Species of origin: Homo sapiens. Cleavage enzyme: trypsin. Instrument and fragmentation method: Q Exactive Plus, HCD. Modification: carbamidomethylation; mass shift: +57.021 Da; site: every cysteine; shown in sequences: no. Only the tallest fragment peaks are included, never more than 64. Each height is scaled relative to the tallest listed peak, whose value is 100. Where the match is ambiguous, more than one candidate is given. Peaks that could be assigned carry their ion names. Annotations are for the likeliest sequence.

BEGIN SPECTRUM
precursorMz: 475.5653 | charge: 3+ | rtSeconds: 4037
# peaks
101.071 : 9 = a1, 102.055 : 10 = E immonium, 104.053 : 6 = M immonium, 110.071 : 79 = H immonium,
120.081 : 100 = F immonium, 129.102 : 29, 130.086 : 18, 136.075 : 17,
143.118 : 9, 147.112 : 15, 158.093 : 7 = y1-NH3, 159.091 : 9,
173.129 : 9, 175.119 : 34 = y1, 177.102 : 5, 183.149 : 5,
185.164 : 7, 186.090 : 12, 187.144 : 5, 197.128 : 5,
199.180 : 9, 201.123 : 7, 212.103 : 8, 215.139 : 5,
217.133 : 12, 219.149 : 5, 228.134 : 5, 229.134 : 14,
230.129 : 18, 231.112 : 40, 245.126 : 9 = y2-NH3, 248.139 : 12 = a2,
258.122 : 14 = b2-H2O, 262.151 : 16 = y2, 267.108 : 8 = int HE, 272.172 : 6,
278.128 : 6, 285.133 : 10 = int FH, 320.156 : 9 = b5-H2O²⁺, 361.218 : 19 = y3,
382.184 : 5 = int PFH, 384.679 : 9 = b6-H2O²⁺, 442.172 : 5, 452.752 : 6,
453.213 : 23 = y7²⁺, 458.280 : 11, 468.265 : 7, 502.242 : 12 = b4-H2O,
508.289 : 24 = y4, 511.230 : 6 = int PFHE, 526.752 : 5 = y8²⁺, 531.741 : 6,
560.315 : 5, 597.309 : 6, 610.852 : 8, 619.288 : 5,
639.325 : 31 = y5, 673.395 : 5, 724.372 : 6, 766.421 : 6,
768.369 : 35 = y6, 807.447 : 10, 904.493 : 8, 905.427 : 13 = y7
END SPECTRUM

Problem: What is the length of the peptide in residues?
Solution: 11 residues.

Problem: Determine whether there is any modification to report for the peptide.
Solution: No.

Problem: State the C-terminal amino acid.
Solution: Arginine [R].

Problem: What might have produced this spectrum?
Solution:
- QFPFHEMFVSR (very high)